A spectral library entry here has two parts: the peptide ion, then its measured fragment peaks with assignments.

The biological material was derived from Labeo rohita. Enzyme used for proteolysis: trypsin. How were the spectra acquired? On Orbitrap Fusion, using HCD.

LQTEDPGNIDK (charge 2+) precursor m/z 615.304
102.05 4 immonium E
106.74 2
110.07 4
114.87 2
120.08 15
120.09 2
127.09 6 PG-CO internal
129.10 19 y1-H2O
130.08 8 y1-NH3
131.12 24
136.07 6
137.61 3
143.12 3
147.11 10 y1
155.08 7 PG internal
159.08 3
173.09 4
173.47 41
175.12 6
179.18 3
188.74 3
199.11 4
203.10 4
204.13 11
208.10 6
213.08 5 DP internal
216.10 7
225.12 15 b2-NH3
226.12 10
227.10 4
242.15 39 b2
245.09 3
262.14 5 y2
269.12 8 PGN internal
281.84 3
283.14 4
288.20 7
313.03 4
314.43 4
326.17 3 b3-NH3
327.17 3
343.20 4 b3
375.22 5 y3
382.21 9 PGNI internal
455.23 4
497.23 12 PGNID internal
528.77 20
540.75 5
549.75 9 y10-H2O++
550.25 12 y10-NH3++
570.23 4 b5-NH3
594.29 4
598.28 6
607.29 7
609.29 5
626.32 8 y6-NH3
643.34 100 y6
758.37 9 y7
869.40 5 y8-H2O
887.40 9 y8
956.45 4
988.45 51 y9
1056.54 7
1099.48 12 y10-NH3
Confidence: secure

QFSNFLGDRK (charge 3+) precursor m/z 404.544
101.07 4 a1
110.07 5
120.08 100 immonium F
127.09 6
129.10 24 y1-H2O
130.09 7 y1-NH3
136.07 9
147.11 12 y1
157.06 4
157.13 6
173.47 28
173.49 9
175.12 18
181.10 10
183.15 5
186.09 7
197.13 5
201.12 5
202.08 16 SN internal
207.11 7 FS-CO internal
209.09 7
230.13 6
231.11 29
234.12 5
235.11 9 FS internal
244.16 4
248.14 4 a2
258.12 5 b2-H2O
259.10 6 b2-NH3
260.19 5
286.19 5 y2-NH3
288.20 5
295.15 24
301.18 9
303.21 13 y2
304.13 5
322.18 7
340.18 4
345.15 4 b3-H2O
347.16 26
349.15 5 FSN internal
368.21 5 y6++
397.15 5
418.24 6 y3
448.25 4
457.25 4 y4-H2O
458.23 6 y4-NH3
459.20 19 b4-H2O
460.18 4
460.25 8
468.74 4 y8++
475.26 62 y4
492.24 10
542.35 4
545.31 5
566.29 4
578.27 8
588.34 24 y5
606.26 10 b5-H2O
607.25 6 b5-NH3
611.29 8
696.39 6
710.35 5
735.41 11 y6
Confidence: secure

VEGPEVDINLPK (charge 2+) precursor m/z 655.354
102.05 6 immonium E
120.08 15
127.09 14
129.06 6
129.10 12 y1-H2O
136.07 14
147.11 11 y1
155.08 16
159.09 6
169.13 6
173.47 35
183.11 5
196.14 9
197.13 17
201.12 50 a2
212.10 5
214.15 35
224.14 5
225.12 9
226.15 5 y2-H2O
227.10 12
229.12 34 b2
242.15 10
244.16 43 y2
283.17 6
284.12 17 EGP internal
286.14 8 b3
287.10 7
311.17 10
343.16 5 DIN internal
355.20 6
357.25 5 y3
395.15 7
396.18 5
400.18 6
441.20 5 PEVD internal
456.24 5 DINL internal
457.27 100
457.35 5
471.29 11 y4
511.21 12
512.22 8
512.78 29 y9++
541.30 10 y10++
556.34 33
584.37 12 y5
623.30 6
624.30 24
646.37 32
669.42 23
699.40 47 y6
734.31 6
736.39 6
782.51 9
798.47 35 y7
835.45 6
838.42 7
896.55 9
909.50 8 y8-H2O
927.51 23 y8
1024.56 10 y9
1068.60 28
1081.58 47 y10
1210.62 5 y11
Confidence: secure

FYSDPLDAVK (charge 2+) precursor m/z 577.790
101.07 5
102.05 6
110.07 14
120.08 100 immonium F
129.10 28 y1-H2O
130.08 12 y1-NH3
136.06 5
136.07 86 immonium Y
143.12 18
147.11 19 y1
171.11 9
173.47 95
175.12 11
186.12 5
201.12 5
204.13 11
217.13 6
221.08 6
228.13 8
231.11 17
239.11 5
260.19 6
272.17 5
283.14 94 a2
285.01 5
300.15 13
311.14 13 b2
312.15 5
317.22 13 y3
326.17 13 DPL internal
351.20 9
355.07 25
378.70 6
397.20 15 PLDA internal
430.23 6
432.24 7 y4
473.21 5
474.24 7
496.27 6 PLDAV internal
509.27 5
515.62 5
599.26 15
630.33 26
632.35 10
642.38 60 y6
658.31 10
658.80 5
671.34 5
698.33 7
703.37 5
708.37 5
715.37 5
743.42 22
757.40 9 y7
772.42 6
815.38 7
832.41 5
844.43 64 y8
868.39 11
981.46 6
982.45 5
985.51 7
989.49 5 y9-H2O
1007.49 16 y9
Confidence: secure